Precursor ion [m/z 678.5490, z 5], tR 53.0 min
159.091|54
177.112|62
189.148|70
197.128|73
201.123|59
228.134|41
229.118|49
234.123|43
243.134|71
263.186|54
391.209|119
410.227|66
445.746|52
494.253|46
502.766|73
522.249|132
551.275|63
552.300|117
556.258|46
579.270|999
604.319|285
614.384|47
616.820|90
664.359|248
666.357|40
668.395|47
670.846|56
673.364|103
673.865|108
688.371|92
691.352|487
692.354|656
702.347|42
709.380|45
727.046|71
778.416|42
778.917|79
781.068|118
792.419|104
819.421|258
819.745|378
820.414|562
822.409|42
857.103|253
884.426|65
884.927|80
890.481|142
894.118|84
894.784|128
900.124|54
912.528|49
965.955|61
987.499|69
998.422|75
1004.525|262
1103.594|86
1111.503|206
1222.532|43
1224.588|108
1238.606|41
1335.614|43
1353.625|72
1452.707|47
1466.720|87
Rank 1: RAYMGLQIDYDLRGDYILEVNAKSPFGQR, probability 99%
Mods: none
Formula: C151H234N42O45S
Calculated mass: 3387.7034 Da
Mass error: +1.5 ppm
Share of listed intensity explained: 69%
Bonds covered: 17 of 28
Matched peaks:
159.091|54 "none"
177.112|62 "none"
189.148|70 "none"
197.128|73 "none"
201.123|59 "ID-CO internal"
228.134|41 "none"
229.118|49 "ID internal"
234.123|43 "none"
243.134|71 "LE internal"
263.186|54 "none"
391.209|119 "b3"
410.227|66 "y7^2"
445.746|52 "y8^2"
494.253|46 "y9-NH3^2"
502.766|73 "y9^2"
522.249|132 "b4"
551.275|63 "a5"
552.300|117 "y10^2"
556.258|46 "none"
579.270|999 "b5"
604.319|285 "y5"
614.384|47 "none"
616.820|90 "y11^2"
664.359|248 "y12-H2O^2"
666.357|40 "none"
668.395|47 "none"
670.846|56 "none"
673.364|103 "y12^2"
673.865|108 "y12^2 M+1"
688.371|92 "y18^3"
691.352|487 "y6"
692.354|656 "b6"
702.347|42 "none"
709.380|45 "none"
727.046|71 "none"
778.416|42 "none"
778.917|79 "none"
781.068|118 "y20^3"
792.419|104 "a7"
819.421|258 "none"
819.745|378 "none"
820.414|562 "b7"
822.409|42 "none"
857.103|253 "y22^3"
884.426|65 "b15^2"
884.927|80 "b15^2 M+1"
890.481|142 "y8"
894.118|84 "none"
894.784|128 "none"
900.124|54 "b23^3"
912.528|49 "none"
965.955|61 "b16^2"
987.499|69 "y9-NH3"
998.422|75 "none"
1004.525|262 "y9"
1103.594|86 "y10"
1111.503|206 "none"
1222.532|43 "none"
1224.588|108 "none"
1238.606|41 "none"
1335.614|43 "none"
1353.625|72 "none"
1452.707|47 "none"
1466.720|87 "none"

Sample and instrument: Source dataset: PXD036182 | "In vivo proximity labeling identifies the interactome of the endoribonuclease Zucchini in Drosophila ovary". The specimen is from Drosophila melanogaster. The peptides result from digestion with trypsin. The mass spectrometer used was Orbitrap Eclipse, with HCD as the fragmentation method.